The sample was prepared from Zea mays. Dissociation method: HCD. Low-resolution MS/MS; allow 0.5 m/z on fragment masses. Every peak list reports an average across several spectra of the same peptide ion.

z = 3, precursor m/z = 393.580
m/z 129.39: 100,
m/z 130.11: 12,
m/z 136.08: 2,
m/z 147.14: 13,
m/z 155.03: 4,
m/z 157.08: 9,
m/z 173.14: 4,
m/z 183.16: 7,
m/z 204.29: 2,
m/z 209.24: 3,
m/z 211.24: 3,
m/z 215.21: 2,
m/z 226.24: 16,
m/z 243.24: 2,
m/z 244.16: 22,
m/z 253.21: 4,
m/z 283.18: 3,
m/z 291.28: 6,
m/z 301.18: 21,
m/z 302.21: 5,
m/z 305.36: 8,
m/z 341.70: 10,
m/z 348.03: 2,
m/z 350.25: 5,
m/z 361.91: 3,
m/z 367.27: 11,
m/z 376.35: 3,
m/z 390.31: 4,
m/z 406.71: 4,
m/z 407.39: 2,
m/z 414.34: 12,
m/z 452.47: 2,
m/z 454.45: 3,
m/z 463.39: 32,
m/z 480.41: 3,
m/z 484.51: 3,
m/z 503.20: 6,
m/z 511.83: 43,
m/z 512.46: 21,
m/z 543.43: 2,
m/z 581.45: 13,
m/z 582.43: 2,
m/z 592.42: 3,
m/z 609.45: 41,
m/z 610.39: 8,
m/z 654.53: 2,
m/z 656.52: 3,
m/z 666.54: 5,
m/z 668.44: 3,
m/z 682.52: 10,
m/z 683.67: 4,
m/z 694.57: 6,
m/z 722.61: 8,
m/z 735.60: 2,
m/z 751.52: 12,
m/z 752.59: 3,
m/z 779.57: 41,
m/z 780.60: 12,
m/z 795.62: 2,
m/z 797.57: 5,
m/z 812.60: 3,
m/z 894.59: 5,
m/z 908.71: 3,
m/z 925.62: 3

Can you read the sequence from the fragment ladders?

A neutral mass of 1177.718 Da follows from the precursor at m/z 393.580 with charge 3+.

y ions read from the C-terminal end; the starting point is water plus a proton (19.018):
y1 147.14: +128.12 = K/Q
y2 244.16: +97.02 = P
y3 301.18: +57.02 = G
y4 414.34: +113.16 = L/I
y5 543.43: +129.09 = E
y6 656.52: +113.09 = L/I
y7 812.60: +156.08 = R
y8 925.62: +113.02 = L/I
Between the last y ion and the whole peptide (MH+): 253.11 = a gap (could be P + R, in either order)

b ladder, read from the N-terminal end, beginning with a proton (1.007):
b ion 157.08: +156.07 = a gap (could be R, or G + V, in either order)
b ion 367.27: +210.19 = a gap (could be L/I + P, in either order)

Given the precursor mass, the b ion at 157.08 and the y ion at 925.62 break bonds that are 97.03 apart: P

Combined: {156.07}PLRLELGP(K/Q). These steps give only the mass of each gap. L = Leu or Ile.

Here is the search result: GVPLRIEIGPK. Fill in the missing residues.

Gap 156.07 -> GV (156.090)
Calculated mass 1177.718 Da; observed 1177.718 Da.

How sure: high
Annotation: {"130.11": "y1-NH3", "147.14": "y1", "157.08": "b2", "226.24": "a3 or y2-H2O", "244.16": "y2", "283.18": "y3-H2O", "301.18": "y3", "341.70": "y9³⁺", "367.27": "b4", "414.34": "y4", "463.39": "y8²⁺", "511.83": "y9²⁺", "543.43": "y5", "656.52": "y6", "812.60": "y7", "925.62": "y8"}